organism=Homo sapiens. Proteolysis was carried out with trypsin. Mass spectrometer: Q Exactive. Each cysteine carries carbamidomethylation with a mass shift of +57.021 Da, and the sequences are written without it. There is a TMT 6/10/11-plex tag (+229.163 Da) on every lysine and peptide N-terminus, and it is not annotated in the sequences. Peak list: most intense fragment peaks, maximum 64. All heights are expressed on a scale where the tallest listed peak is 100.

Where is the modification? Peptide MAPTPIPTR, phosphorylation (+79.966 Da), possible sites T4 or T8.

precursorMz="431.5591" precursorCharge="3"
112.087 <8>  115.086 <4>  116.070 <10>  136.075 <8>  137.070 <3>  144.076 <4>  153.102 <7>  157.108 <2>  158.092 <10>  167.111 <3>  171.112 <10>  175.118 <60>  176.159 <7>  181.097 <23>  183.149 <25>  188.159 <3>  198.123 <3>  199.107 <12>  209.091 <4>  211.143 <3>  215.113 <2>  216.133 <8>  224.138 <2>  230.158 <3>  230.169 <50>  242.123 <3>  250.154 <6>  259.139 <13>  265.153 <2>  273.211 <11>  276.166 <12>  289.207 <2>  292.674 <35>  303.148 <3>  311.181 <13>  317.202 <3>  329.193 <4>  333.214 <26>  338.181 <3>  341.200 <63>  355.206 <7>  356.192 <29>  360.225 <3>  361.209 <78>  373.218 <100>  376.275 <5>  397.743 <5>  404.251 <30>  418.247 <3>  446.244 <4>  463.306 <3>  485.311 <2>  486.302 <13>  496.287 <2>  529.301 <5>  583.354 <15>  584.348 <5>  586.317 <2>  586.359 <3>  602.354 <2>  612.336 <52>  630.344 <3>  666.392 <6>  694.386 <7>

With the modification at T4, the peptide reads MAPT[Phospho]PIPTR. For y3 at 373.218, y4 at 486.302 and y5 at 583.354, T4 gives a match and placement on T8 gives none.

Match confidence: 0.99
Peak identities: 112.087 is immonium R-NH3, 157.108 is y1-H2O, 158.092 is y1-NH3, 171.112 is int PT-CO, 175.118 is y1, 181.097 is int PT-H2O, 183.149 is int PI-CO, 199.107 is int PT, 211.143 is int PI, 230.169 is intact tag, 259.139 is y2-NH3, 276.166 is y2, 333.214 is a1, 355.206 is y3-H2O, 356.192 is y3-NH3, 361.209 is b1, 373.218 is y3, 404.251 is a2, 486.302 is y4, 529.301 is b3, 583.354 is y5, 612.336 is b4-H3PO4, 666.392 is y6-H3PO4